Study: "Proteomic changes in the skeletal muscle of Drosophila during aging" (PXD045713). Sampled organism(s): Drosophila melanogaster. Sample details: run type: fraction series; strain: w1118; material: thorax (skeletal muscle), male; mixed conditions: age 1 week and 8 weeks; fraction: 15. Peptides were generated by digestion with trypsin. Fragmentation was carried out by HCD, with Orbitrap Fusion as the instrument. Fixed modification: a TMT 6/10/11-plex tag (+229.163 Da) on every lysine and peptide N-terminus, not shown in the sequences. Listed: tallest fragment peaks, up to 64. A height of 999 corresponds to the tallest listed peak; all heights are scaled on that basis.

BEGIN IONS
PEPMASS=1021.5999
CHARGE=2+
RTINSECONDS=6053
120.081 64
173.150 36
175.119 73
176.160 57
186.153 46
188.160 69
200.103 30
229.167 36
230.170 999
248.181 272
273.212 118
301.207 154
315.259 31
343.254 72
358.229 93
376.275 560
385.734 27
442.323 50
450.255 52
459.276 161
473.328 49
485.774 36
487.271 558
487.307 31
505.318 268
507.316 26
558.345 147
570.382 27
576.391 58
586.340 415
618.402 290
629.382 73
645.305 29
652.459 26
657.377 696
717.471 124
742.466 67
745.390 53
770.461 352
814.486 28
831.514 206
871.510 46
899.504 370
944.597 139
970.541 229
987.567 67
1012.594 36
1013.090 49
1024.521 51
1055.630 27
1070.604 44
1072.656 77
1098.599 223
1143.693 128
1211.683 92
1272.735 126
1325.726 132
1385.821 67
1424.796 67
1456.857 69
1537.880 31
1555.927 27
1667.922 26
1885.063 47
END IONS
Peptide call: AGEVAIEAQLNVLEK - 0.99
Modified residues: only the fixed ones | Bonds covered: 14 of 14 | Species: Drosophila melanogaster | Precursor neutral mass: 2041.185 Da | Order not shown by the fragments: none
Fragment ions: 376.28 [y(1)], 505.32 [y(2)], 618.40 [y(3)], 717.47 [y(4)], 831.51 [y(5)], 944.60 [y(6)], 1072.66 [y(7)], 1143.69 [y(8)], 1272.74 [y(9)], 1385.82 [y(10)], 1456.86 [y(11)], 1555.93 [y(12)], 301.21 [b(1)], 358.23 [b(2)], 487.27 [b(3)], 586.34 [b(4)], 657.38 [b(5)], 770.46 [b(6)], 899.50 [b(7)], 970.54 [b(8)], 1098.60 [b(9)], 1211.68 [b(10)], 1325.73 [b(11)], 1424.80 [b(12)], 1537.88 [b(13)], 487.31 [y(2)-H2O], 814.49 [y(5)-NH3], 1055.63 [y(7)-NH3], 273.21 [a(1)], 459.28 [a(3)], 558.35 [a(4)], 629.38 [a(5)], 742.47 [a(6)], 871.51 [a(7)], 1070.60 [a(9)], 1012.59 [p-H2O++], 1013.09 [p-NH3++], 200.10 [AQ internal], 230.17 [whole tag]